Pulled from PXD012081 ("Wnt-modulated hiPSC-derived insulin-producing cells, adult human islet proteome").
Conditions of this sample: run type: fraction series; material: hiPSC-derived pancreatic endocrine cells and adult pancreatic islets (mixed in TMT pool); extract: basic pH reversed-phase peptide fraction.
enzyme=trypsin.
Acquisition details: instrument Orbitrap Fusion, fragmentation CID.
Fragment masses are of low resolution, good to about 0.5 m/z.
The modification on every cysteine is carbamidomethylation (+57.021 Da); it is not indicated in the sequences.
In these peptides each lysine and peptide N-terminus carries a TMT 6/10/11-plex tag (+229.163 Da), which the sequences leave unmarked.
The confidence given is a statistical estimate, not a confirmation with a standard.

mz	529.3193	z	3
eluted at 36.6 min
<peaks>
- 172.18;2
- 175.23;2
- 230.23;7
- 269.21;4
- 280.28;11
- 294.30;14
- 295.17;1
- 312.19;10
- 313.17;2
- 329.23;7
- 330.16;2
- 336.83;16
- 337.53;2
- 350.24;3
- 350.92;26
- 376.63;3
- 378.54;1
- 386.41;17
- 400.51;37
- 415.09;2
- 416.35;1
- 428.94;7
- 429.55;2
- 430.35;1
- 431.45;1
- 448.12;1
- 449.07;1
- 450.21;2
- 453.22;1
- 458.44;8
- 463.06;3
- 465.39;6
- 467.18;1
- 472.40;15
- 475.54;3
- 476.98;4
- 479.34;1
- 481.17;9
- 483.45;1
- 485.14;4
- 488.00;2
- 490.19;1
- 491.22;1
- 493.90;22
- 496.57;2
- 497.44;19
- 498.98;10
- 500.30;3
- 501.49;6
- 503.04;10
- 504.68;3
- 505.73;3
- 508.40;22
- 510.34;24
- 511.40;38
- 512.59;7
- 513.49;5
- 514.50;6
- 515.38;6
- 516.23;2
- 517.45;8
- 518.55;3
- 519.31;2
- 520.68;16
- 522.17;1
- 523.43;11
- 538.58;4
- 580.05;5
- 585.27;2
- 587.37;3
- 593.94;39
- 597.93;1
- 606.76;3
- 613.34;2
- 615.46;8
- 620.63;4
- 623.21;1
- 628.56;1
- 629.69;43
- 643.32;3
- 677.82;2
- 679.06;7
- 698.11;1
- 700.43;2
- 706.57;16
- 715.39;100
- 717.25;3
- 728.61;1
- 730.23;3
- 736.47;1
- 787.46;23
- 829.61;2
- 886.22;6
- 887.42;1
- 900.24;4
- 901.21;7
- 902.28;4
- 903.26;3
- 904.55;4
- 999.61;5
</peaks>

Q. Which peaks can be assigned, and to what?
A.
175.23	y1
329.23	y3
643.32	y6
730.23	y7
787.46	y8
999.61	y10
500.30	y10++
587.37	b1
294.30	b1++
700.43	b2
350.92	b2++
472.40	b5++
593.94	b7++
629.69	b8++
706.57	b10++
312.19	y3-NH3
400.51	b3++ or y4
523.43	precursor-H2O+++

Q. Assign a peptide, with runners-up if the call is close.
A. KLVGSDQAPGR (very high)

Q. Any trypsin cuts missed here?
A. The chain stayed uncut after K1, which makes 1.

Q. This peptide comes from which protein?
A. Rab-like protein 6 (RABL6, Q3YEC7), residues 7 to 17.

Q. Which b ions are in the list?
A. b1, b2, b5, b7, b8 and b10.